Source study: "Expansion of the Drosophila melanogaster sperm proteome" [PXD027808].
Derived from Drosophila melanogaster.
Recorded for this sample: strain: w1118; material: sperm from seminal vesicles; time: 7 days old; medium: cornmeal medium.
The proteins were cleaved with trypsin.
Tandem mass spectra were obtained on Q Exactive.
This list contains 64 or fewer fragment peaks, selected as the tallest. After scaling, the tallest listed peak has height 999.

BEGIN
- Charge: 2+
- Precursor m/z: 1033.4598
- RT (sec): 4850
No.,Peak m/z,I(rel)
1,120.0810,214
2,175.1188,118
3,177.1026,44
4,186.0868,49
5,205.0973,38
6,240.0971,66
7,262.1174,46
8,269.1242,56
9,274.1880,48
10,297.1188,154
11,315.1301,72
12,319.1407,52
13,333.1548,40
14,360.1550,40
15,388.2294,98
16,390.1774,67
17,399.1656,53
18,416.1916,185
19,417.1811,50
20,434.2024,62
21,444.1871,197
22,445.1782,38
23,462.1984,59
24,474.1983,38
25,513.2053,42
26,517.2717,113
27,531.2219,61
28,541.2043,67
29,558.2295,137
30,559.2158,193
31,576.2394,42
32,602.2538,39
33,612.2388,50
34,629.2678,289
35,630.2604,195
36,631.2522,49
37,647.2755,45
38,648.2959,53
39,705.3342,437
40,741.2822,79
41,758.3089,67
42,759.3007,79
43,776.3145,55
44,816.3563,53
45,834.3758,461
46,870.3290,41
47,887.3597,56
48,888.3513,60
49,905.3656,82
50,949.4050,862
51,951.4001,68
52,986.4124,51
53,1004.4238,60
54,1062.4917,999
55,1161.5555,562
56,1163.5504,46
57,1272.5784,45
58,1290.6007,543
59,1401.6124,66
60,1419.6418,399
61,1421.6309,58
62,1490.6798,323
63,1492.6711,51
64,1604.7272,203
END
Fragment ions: 175.1188 -> y1 +R; 274.1880 -> y2 +V; 388.2294 -> y3 +N; 517.2717 -> y4 +E; 705.3342 -> y6 +GM; 834.3758 -> y7 +E; 949.4050 -> y8 +D; 1062.4917 -> y9 +I; 1161.5555 -> y10 +V; 1290.6007 -> y11 +E; 1419.6418 -> y12 +E; 1490.6798 -> y13 +A; 1604.7272 -> y14 +N; 315.1301 -> b4; 462.1984 -> b5 +F; 576.2394 -> b6 +N; 647.2755 -> b7 +A; 776.3145 -> b8 +E; 905.3656 -> b9 +E; 1004.4238 -> b10 +V; 1272.5784 -> y11-H2O; 240.0971 -> b3-H2O; 297.1188 -> b4-H2O; 444.1871 -> b5-H2O; 558.2295 -> b6-H2O; 559.2158 -> b6-NH3; 629.2678 -> b7-H2O; 758.3089 -> b8-H2O; 759.3007 -> b8-NH3; 887.3597 -> b9-H2O; 986.4124 -> b10-H2O; 434.2024 -> a5; 177.1026 -> internal-GF-CO; 186.0868 -> internal-NA; 205.0973 -> internal-GF; 262.1174 -> internal-FN; 319.1407 -> internal-GFN; 333.1548 -> internal-FNA; 390.1774 -> internal-AGFN; 474.1983 -> internal-MENV; 120.0810 -> imm. F
Hits:
  EGAGFNAEEVIDEGMENVR - 0.99
Modifications: none | Molecular formula: C85H132N24O34S | Calculated monoisotopic mass: 2064.9058 Da | Precursor mass error: -0.4 ppm | Intensity explained: 83% | Bond coverage: 14 of 18 | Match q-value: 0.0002 | Protein's organism: Drosophila melanogaster